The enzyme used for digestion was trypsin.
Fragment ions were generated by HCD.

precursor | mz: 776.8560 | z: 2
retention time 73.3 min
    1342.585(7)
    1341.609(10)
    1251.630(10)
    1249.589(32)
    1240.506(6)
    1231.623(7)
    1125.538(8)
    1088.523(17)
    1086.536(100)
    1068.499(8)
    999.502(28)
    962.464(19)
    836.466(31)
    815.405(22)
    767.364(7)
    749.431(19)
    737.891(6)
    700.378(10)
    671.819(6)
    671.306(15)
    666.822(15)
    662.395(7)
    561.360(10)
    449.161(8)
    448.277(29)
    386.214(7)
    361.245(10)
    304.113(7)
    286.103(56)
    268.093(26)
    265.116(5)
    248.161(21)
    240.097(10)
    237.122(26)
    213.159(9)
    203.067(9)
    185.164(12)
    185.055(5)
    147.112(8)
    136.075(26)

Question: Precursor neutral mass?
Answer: Using (m/z − 1.00728) × 2, the mass is 1551.697 Da.

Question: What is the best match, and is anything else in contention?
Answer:
- DSTYSM[Dioxidation]SSTLSLTK (probable, 90%)

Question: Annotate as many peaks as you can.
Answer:
136.075: imm(Y)
147.112: y1
185.055: b2-H2O
203.067: b2
237.122: internal TY-CO
248.161: y2
265.116: internal TY
286.103: b3-H2O
304.113: b3
361.245: y3
448.277: y4
449.161: b4-H2O
561.360: y5
666.822: y12-H2O++
749.431: y7
836.466: y8
999.502: y9
1086.536: y10
1249.589: y11

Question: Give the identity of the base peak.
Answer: m/z 1086.536 = y10; the last 10 residues (SMSSTLSLTK), charge 1+.

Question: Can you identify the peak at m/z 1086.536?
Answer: That peak, m/z 1086.536, is y10: the last 10 residues (SMSSTLSLTK), charge 1+.

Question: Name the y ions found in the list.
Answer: y1, y2, y3, y4, y5, y7, y8, y9, y10 and y11.